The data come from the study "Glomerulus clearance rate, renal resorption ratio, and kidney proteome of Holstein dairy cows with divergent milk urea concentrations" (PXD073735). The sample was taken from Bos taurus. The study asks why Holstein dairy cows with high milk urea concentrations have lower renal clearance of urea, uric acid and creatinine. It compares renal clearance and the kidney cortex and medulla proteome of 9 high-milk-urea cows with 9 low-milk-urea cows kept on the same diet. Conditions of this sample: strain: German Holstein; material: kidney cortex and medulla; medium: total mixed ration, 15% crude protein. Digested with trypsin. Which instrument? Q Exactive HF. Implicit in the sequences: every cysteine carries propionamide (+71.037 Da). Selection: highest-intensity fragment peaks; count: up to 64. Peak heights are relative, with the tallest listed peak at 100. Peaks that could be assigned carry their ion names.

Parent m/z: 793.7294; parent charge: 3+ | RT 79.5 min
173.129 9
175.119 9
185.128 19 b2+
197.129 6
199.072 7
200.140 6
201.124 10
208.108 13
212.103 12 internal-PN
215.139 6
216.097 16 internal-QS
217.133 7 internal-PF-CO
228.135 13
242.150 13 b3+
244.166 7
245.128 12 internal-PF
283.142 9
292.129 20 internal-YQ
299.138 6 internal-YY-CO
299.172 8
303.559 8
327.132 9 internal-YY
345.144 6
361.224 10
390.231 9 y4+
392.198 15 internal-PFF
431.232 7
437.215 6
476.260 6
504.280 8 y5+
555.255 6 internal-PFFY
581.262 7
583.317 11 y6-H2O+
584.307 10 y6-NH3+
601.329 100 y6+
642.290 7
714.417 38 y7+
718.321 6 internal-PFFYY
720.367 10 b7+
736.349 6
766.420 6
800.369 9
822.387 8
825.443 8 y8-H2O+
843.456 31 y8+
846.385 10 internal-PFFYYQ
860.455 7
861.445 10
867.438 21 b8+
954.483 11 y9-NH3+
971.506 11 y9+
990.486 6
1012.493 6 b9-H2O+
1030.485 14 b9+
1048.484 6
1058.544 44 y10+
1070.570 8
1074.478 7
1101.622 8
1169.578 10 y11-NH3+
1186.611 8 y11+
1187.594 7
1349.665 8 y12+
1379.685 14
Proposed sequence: LAGFSPFFYYQSQELPNGSVK
Confidence: 0.99
Alternative assignments: none in contention
Modified residues: none; Elemental formula: C113H159N25O32; Error: +3.4 ppm; Bond coverage: 13 of 20; Protein match: Na(+)/H(+) exchange regulatory cofactor NHE-RF3 (PDZK1, Q3T0X8); Position in protein: 329-349; Taxon: Bos taurus; Observed mass: 2378.166 Da; Order not fixed by the main ion series: L1-A2, F4-F7, G18-K21